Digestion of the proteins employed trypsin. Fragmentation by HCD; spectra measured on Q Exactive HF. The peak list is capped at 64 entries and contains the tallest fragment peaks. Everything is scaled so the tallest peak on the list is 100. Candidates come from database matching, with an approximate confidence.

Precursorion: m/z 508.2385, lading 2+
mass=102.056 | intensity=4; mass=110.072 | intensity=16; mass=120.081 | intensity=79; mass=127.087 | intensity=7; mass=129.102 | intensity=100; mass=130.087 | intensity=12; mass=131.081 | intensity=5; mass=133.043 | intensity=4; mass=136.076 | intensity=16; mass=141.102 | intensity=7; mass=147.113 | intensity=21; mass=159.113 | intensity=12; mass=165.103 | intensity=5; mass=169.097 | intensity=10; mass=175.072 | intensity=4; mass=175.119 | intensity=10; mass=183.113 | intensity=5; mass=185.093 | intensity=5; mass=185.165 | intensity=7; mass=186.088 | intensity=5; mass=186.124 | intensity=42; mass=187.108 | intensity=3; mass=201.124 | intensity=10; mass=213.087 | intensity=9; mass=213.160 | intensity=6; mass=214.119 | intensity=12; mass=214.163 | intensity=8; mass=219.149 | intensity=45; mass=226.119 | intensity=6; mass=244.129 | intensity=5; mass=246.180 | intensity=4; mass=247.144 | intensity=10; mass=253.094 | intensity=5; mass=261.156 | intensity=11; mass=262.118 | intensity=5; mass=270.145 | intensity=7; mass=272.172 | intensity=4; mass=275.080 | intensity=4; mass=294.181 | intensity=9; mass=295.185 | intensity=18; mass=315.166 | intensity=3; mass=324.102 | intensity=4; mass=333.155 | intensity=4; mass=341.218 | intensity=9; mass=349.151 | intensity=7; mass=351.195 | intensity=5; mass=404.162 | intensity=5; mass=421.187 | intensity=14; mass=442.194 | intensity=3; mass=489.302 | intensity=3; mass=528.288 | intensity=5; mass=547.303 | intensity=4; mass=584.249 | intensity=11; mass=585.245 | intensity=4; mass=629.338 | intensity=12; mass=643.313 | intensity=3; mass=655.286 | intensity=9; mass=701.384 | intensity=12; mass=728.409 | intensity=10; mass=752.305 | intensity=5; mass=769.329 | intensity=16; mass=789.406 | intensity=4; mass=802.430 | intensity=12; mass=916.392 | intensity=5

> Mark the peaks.
120.081 (immonium F), 129.102 (y1-H2O), 130.087 (y1-NH3), 133.043 (immonium C(cam)), 136.076 (immonium Y), 147.113 (y1), 219.149 (a2), 244.129 (y2-NH3), 247.144 (b2), 261.156 (y2), 333.155 (FNA internal), 349.151 (NAY internal), 404.162 (y3-NH3), 421.187 (y3), 584.249 (y4), 655.286 (y5), 752.305 (y6-NH3), 769.329 (y6), 916.392 (y7)

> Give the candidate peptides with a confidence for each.
VFNAYC(cam)NK, probability 99%
Looks chimeric with: NVTPDQTLK (2+), giving 214.119 (b2), 315.166 (b3), 489.302 (y4), 701.384 (y6), 802.430 (y7)